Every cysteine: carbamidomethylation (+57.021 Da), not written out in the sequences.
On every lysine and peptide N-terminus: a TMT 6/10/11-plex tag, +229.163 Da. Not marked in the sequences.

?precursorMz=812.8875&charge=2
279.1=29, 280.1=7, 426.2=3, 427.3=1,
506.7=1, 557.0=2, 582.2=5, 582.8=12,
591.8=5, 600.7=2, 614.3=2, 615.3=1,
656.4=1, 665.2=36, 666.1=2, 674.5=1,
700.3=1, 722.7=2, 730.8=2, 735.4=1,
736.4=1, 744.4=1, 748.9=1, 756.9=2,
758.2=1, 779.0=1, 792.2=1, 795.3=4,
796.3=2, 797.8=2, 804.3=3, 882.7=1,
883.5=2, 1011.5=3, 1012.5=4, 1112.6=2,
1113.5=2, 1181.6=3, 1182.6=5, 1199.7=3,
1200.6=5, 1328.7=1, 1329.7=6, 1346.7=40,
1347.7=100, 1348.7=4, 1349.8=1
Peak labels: 279.1 = y2 | 426.2 = y3 | 427.3 = y3 isotope | 614.3 = y5 | 1011.5 = b6 | 1112.6 = b7 | 1181.6 = b8-H2O | 1182.6 = b8-NH3 | 1199.7 = b8 | 1328.7 = b9-H2O | 1329.7 = b9-NH3 | 1346.7 = b9
Rank 1: YDNLFETSFPY
Confidence: very strong, 99%
Mods: only the fixed ones
Monoisotopic mass: 1623.7660 Da
Error: -3.4 ppm
Share of listed intensity explained: 31%
Protein: Galactose-1-phosphate uridylyltransferase (Galt, P43424)
Position in protein: 286-296
Measured neutral mass: 1623.760 Da
Order taken from the database: Y1-E6, P10-Y11

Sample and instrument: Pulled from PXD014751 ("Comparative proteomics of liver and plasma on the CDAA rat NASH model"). The biological material was derived from Rattus norvegicus. The protease here was trypsin. Acquired on Orbitrap Fusion Lumos with CID. Fragments were measured at unit resolution, so match them within 0.5 m/z.